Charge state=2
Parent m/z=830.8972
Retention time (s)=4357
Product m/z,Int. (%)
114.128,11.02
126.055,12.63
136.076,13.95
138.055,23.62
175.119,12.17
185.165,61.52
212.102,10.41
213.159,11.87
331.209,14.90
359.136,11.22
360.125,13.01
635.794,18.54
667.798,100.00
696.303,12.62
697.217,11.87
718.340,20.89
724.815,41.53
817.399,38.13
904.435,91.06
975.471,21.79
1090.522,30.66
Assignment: LVGGPM(ox)DASVEEEGVR
Confidence in the match: 99%
Next best: n/a
Chemical formula: C68H113N19O27S; Monoisotopic mass: 1659.7774 Da; Mass error: +1.5 ppm; Backbone bonds with an ion: 9 of 15; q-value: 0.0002; From protein: Cystatin-C (CST3, O19092); Observed mass: 1659.780 Da
Ions assigned:
* 175.12 = y1
* 331.21 = y3
* 718.34 = y6
* 817.40 = y7
* 904.44 = y8
* 975.47 = y9
* 667.80 = y12++
* 696.30 = y13++
* 724.82 = y14++
* 213.16 = b2
* 635.79 = y12-CH4SO++
* 185.17 = a2
* 212.10 = int. GGP
* 359.14 = int. GGPM(ox)

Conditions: Biological source: Macaca mulatta. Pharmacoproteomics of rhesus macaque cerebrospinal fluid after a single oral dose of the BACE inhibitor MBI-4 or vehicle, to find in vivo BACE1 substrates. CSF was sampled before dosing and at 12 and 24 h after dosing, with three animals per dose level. Peptides were generated by digestion with trypsin. Fragmentation: HCD; instrument: Q Exactive.